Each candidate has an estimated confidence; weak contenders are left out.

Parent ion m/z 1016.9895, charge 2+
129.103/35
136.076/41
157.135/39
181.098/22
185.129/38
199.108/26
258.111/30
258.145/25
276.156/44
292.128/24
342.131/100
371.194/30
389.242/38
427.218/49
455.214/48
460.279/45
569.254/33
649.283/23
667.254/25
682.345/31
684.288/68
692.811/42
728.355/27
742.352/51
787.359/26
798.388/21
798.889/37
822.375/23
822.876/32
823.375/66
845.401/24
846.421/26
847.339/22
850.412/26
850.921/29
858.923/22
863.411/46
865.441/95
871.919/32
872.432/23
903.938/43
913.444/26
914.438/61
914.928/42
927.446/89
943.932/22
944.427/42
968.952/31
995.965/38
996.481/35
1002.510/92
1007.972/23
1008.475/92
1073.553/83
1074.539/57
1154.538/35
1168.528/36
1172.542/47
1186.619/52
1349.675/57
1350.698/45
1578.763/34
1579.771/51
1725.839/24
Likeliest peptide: PEDINDYLAHGGYQALEK
Estimated probability: 99%
Mods: none
Elemental formula: C90H133N23O31
Monoisotopic mass: 2031.9538 Da
Mass error: +5.2 ppm
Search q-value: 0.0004
Neutral mass: 2031.964 Da
Cleavage: one end was not made by the enzyme
Stretches of unproven order: P1-E2, G11-Q14
Annotation:
  276.16 y2
  389.24 y3
  460.28 y4
  865.44 y8
  1002.51 y9
  1073.55 y10
  1186.62 y11
  1349.68 y12
  1578.76 y14
  846.42 y15(2+)
  903.94 y16(2+)
  342.13 b3
  455.21 b4
  569.25 b5
  684.29 b6
  847.34 b7
  1168.53 b10
  787.36 b14(2+)
  822.88 b15(2+)
  943.93 b17(2+)
  129.10 y1-H2O
  258.15 y2-H2O
  667.25 b6-NH3
  199.11 a2
  427.22 a4
  1007.97 prec-H2O(2+)
  1008.48 prec-NH3(2+)
  157.14 int LA-CO
  185.13 int LA
  292.13 int YQ
  136.08 immonium Y
  944.43 b17(2+) iso1
  1579.77 y14 iso1

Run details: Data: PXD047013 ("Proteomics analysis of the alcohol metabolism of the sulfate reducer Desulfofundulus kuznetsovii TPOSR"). The specimen is from Desulfofundulus sp. TPOSR. For digestion, trypsin was used. The spectra come from Orbitrap Exploris 480, and fragmentation was by HCD.